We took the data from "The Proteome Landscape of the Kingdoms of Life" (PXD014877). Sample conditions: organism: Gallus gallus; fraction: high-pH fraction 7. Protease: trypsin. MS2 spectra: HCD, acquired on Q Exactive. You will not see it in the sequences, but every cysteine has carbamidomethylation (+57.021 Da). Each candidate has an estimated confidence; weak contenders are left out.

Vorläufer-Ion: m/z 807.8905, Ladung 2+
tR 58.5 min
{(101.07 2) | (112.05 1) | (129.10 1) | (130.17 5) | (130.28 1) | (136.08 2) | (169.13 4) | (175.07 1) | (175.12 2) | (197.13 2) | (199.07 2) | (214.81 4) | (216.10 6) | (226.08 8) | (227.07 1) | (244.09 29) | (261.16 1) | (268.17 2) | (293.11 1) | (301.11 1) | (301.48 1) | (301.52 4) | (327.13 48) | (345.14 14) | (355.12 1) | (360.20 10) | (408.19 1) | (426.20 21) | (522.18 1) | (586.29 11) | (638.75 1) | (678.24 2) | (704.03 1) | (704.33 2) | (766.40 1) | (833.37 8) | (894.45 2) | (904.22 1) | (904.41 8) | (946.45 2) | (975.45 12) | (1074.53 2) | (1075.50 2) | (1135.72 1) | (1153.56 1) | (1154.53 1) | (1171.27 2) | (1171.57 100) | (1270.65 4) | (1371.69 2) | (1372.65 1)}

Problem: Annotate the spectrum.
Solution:
mz,ion
175.12,y_1
360.20,y_3
704.33,y_6
833.37,y_7
904.41,y_8
975.45,y_9
1074.53,y_10
1171.57,y_11
586.29,y_11^2
1270.65,y_12
1371.69,y_13
244.09,b_2
345.14,b_3
408.19,y_7-H2O^2
1153.56,y_11-H2O
1154.53,y_11-NH3
226.08,b_2-H2O
227.07,b_2-NH3
327.13,b_3-H2O
426.20,b_4-H2O
216.10,a_2
169.13,int(VP-CO)
197.13,int(VP)
268.17,int(PVA)
301.11,int(QDG)
101.07,imm(Q)

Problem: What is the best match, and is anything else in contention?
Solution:
1) NETVPVAAETQDGQR | secure

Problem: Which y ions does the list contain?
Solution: y1, y3, y6, y7, y8, y9, y10, y11, y12 and y13.